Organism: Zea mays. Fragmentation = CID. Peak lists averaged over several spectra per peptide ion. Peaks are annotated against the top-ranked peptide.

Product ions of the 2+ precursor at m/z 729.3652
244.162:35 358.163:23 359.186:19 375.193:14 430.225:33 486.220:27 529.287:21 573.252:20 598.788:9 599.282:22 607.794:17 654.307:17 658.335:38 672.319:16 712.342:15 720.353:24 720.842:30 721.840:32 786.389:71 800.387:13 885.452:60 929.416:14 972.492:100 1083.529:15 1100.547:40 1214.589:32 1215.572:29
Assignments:
y(2) 244.16
y(3) 359.19
y(4) 430.23
y(5) 529.29
y(6) 658.34
y(7) 786.39
y(8) 885.45
y(9) 972.49
y(10) 1100.55
y(11)^2+ 607.79
b(4) 358.16
b(5) 486.22
b(6) 573.25
b(7) 672.32
b(8) 800.39
b(9) 929.42
y(10)-NH3 1083.53
y(11)-H2O^2+ 598.79
y(11)-NH3^2+ 599.28
b(7)-H2O 654.31
precursor-H2O^2+ 720.35
precursor-NH3^2+ 720.84
Best hit: SGVNQSVQEVADPK [99%]
Explained intensity: 84% | Order not shown by the fragments: S1-V3, P13-K14